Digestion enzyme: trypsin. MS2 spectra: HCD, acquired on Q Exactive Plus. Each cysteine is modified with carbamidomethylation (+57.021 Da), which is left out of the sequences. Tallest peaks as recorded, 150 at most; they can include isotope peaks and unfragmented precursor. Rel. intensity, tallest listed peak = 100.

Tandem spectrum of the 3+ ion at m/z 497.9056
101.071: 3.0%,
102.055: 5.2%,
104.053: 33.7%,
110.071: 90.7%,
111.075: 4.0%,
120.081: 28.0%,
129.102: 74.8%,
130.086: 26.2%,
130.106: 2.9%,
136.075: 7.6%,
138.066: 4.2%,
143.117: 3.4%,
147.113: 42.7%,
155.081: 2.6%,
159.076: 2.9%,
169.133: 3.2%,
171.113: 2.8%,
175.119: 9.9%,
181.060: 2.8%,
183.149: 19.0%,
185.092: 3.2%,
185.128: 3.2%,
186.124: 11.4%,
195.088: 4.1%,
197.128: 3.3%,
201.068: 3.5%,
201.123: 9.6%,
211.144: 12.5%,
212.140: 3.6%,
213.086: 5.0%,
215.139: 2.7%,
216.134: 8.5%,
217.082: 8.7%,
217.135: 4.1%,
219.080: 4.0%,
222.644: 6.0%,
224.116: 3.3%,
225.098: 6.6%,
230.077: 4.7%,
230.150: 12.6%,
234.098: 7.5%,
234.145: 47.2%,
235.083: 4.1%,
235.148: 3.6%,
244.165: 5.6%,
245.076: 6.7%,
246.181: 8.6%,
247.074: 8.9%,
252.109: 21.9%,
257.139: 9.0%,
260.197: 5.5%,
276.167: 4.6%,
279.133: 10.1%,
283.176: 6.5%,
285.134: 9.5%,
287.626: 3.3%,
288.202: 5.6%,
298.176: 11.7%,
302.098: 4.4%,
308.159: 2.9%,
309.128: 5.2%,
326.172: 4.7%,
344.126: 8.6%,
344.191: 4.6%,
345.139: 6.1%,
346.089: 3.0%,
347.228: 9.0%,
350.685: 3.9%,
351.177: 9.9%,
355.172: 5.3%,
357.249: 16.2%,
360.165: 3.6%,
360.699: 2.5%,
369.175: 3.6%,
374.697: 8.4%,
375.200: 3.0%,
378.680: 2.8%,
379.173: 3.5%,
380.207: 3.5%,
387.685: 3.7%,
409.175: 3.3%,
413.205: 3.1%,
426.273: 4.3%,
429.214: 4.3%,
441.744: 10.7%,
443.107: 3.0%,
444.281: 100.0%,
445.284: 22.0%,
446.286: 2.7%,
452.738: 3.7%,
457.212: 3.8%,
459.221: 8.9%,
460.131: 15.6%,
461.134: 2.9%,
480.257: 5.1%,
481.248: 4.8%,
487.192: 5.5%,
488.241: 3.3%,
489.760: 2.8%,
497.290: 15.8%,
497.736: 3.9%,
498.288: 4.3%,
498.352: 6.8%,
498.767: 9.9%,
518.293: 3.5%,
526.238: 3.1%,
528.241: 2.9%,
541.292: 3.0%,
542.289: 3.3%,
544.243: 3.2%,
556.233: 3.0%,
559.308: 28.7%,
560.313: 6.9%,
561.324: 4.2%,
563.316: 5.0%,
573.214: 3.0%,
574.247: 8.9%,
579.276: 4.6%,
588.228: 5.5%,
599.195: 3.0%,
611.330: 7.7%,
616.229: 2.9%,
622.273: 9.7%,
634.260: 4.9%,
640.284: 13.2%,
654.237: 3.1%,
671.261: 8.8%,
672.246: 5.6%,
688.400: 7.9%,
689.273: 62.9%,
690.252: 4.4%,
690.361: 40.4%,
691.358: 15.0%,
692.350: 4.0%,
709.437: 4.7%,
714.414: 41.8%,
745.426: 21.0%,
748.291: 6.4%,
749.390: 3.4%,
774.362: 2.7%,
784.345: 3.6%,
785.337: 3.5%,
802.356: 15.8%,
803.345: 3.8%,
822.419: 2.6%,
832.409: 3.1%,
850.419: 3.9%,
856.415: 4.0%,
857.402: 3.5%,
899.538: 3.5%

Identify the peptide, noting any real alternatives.
#1 TKNDDDIMDPISK (prob. 99%)

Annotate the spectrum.
147.113 is y1 +K | 234.145 is y2 +S | 347.228 is y3 +I | 444.281 is y4 +P | 222.644 is y4++ | 559.308 is y5 +D | 230.150 is b2 +TK | 344.191 is b3 +N | 459.221 is b4 +D | 574.247 is b5 +D | 287.626 is b5++ | 689.273 is b6 +D | 345.139 is b6++ | 802.356 is b7 +I | 129.102 is y1-H2O | 130.086 is y1-NH3 | 216.134 is y2-H2O | 426.273 is y4-H2O | 541.292 is y5-H2O | 212.140 is b2-H2O | 556.233 is b5-H2O | 671.261 is b6-H2O | 672.246 is b6-NH3 | 784.345 is b7-H2O | 785.337 is b7-NH3 | 774.362 is a7 | 298.176 is int(PIS) | 326.172 is int(DPI) | 344.126 is int(MDP) | 346.089 is int(DDD) | 413.205 is int(DPIS) | 457.212 is int(IMDP) | 460.131 is int(NDDD) | 104.053 is M immonium | 130.106 is y1-H2O iso1 | 235.148 is y2 iso1 | 445.284 is y4 iso1 | 446.286 is y4 iso2 | 461.134 is int(NDDD) iso1 | 560.313 is y5 iso1

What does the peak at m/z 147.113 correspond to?
Assignment for m/z 147.113: y1, i.e. the last residue (K), charge 1+.